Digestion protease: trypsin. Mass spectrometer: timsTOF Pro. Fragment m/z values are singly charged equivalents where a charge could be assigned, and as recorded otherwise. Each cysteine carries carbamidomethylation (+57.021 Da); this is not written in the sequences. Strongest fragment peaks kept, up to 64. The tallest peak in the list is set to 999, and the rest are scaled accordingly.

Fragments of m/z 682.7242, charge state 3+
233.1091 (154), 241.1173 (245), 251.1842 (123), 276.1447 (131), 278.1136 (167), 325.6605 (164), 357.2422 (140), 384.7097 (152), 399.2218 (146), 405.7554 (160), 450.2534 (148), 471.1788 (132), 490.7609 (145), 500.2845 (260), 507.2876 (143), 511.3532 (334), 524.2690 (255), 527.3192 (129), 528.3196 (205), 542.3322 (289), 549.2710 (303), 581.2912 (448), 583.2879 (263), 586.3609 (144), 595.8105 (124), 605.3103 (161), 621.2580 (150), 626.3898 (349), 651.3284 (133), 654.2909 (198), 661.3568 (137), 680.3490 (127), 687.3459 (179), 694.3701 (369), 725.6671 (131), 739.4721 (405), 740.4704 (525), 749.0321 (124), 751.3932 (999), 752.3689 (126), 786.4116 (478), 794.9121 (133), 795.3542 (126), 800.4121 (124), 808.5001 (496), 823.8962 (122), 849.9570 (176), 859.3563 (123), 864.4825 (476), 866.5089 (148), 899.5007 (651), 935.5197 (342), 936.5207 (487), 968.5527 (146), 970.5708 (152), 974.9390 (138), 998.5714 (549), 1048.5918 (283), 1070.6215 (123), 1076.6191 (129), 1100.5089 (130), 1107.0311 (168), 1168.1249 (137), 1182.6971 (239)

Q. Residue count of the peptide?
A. A total of 19 residues.

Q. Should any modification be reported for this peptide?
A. The answer is no.

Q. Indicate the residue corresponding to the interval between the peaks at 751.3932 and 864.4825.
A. The spacing comes out at 113.0893. That corresponds to leucine or isoleucine (L/I), residue mass 113.0841.

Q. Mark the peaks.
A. [(524.2690, "y(4)"), (581.2912, "y(5) +G"), (694.3701, "y(6) +I"), (751.3932, "y(7) +G"), (864.4825, "y(8) +L"), (935.5197, "y(9) +A"), (1048.5918, "y(10) +L"), (626.3898, "b(6)"), (739.4721, "b(7) +I"), (899.5007, "b(8) +C"), (450.2534, "b(8)++"), (998.5714, "b(9) +V"), (1182.6971, "b(11) +LA"), (970.5708, "a(9)"), (399.2218, "int(DLGI)")]

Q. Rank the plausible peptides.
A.
1) VLKDLGICVLALGIGDVYK, very high, 99%

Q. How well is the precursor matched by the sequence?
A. By calculation the m/z is 682.7271, which means an error of -4.3 ppm.